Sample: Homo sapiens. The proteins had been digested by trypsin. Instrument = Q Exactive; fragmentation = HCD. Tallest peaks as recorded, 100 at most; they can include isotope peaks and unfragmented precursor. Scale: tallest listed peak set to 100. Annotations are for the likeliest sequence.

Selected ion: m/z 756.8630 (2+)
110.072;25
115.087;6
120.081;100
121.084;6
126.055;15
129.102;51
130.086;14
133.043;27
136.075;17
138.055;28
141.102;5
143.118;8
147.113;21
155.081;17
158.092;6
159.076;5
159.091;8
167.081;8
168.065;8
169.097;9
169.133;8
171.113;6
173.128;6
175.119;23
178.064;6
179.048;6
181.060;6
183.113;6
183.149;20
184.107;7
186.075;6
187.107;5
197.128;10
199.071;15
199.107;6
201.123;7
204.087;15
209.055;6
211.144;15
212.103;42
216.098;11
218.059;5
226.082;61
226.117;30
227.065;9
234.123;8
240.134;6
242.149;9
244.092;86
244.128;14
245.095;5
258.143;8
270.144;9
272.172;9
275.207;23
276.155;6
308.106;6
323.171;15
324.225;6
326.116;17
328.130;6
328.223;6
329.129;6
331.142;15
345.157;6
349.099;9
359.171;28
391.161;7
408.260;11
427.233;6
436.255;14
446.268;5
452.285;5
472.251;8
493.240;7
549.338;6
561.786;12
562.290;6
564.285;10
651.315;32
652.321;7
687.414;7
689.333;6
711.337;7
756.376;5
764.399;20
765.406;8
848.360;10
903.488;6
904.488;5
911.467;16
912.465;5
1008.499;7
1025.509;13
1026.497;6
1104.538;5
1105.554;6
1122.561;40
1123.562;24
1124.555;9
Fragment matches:
| m/z | ion |
|---|---|
| 120.081 | immonium F |
| 121.084 | immonium F isotope |
| 129.102 | y1-H2O |
| 130.086 | y1-NH3 |
| 147.113 | y1 |
| 216.098 | a2 |
| 226.082 | b2-H2O |
| 227.065 | b2-NH3 |
| 244.092 | b2 |
| 245.095 | b2 isotope |
| 275.207 | y2 |
| 359.171 | int(NFP) |
| 391.161 | b3 |
| 493.240 | y4 |
| 561.786 | y10(2+) |
| 562.290 | y10(2+) isotope |
| 564.285 | y5 |
| 651.315 | y6 |
| 652.321 | y6 isotope |
| 764.399 | y7 |
| 765.406 | y7 isotope |
| 911.467 | y8 |
| 912.465 | y8 isotope |
| 1008.499 | y9-NH3 |
| 1025.509 | y9 |
| 1104.538 | y10-H2O |
| 1122.561 | y10 |
| 1123.562 | y10 isotope |
Possible sequences:
* ENFPNFLSACDKK, high
Molecular formula: C67H101N17O21S; Precursor error: +2.4 ppm; Intensity explained: 46%; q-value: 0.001; Precursor neutral mass: 1511.711 Da; Residues whose order the peaks leave open: E1-N2, C10-D11